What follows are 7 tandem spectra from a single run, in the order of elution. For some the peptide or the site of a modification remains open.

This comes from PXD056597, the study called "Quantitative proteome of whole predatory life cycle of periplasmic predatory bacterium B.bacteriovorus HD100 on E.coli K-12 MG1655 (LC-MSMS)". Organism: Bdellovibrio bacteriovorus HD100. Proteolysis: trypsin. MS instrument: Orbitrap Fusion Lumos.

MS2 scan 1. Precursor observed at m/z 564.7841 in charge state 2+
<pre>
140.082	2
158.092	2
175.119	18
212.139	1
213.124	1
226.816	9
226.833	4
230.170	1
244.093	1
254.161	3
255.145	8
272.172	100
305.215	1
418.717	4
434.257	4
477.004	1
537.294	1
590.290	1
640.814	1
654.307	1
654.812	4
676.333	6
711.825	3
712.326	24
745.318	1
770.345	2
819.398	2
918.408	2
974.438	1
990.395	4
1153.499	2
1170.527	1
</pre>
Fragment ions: no ion series assigned
Plausible peptides: unassigned

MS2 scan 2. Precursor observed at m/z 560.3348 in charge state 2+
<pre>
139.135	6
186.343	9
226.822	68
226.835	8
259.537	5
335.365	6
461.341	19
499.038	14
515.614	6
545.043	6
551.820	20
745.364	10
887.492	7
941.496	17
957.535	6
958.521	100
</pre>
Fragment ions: no ion series assigned
Plausible peptides: no peptide assigned

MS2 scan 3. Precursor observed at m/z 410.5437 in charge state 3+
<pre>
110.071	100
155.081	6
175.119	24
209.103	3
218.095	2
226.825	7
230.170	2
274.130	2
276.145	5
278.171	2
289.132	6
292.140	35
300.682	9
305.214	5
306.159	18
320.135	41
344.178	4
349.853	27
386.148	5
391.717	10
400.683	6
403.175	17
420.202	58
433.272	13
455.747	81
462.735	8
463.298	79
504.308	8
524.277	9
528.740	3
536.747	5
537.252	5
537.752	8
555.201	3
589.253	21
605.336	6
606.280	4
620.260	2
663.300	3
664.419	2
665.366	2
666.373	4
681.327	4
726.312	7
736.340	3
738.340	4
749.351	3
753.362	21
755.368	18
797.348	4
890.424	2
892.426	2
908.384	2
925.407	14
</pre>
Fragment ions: no ion series assigned
Plausible peptides: none found

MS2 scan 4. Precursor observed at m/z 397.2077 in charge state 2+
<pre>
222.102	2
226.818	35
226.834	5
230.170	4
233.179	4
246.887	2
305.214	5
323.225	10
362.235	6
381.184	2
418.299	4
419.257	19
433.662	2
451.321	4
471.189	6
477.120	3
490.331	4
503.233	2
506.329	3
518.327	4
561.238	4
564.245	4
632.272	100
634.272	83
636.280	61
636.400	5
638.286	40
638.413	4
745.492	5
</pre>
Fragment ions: no ion series assigned
Plausible peptides: unknown

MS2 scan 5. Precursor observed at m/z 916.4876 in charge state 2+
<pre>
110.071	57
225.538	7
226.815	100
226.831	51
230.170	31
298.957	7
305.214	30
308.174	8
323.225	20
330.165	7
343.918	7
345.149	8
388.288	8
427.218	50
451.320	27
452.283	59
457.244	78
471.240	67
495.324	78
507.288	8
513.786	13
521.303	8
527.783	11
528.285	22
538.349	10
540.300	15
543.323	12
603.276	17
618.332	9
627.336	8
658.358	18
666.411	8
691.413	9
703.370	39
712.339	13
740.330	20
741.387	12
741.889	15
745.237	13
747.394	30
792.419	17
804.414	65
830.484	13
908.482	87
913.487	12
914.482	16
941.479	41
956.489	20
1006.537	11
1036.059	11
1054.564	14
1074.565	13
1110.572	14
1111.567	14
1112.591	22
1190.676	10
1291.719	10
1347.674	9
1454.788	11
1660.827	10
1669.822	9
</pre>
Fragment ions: no ion series assigned
Plausible peptides: unknown

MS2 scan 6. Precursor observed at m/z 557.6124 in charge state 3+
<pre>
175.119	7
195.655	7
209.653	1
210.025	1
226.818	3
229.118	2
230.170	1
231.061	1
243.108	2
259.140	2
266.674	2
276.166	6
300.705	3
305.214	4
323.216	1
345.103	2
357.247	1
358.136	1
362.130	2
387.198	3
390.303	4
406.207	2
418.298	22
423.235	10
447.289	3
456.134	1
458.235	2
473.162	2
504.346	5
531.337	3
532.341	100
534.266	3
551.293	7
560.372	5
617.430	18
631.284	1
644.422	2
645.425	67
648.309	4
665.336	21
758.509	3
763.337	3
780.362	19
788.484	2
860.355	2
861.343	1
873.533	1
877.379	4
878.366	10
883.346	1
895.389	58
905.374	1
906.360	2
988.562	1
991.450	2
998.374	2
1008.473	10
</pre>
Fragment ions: no ion series assigned
Plausible peptides: none found

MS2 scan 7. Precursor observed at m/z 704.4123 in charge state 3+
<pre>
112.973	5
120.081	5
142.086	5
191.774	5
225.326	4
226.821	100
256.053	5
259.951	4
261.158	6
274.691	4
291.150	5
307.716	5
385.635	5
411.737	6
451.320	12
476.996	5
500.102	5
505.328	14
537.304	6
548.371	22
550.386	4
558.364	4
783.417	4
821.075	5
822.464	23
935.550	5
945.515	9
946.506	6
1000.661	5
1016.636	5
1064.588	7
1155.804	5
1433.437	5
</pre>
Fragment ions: no ion series assigned
Plausible peptides: no reliable match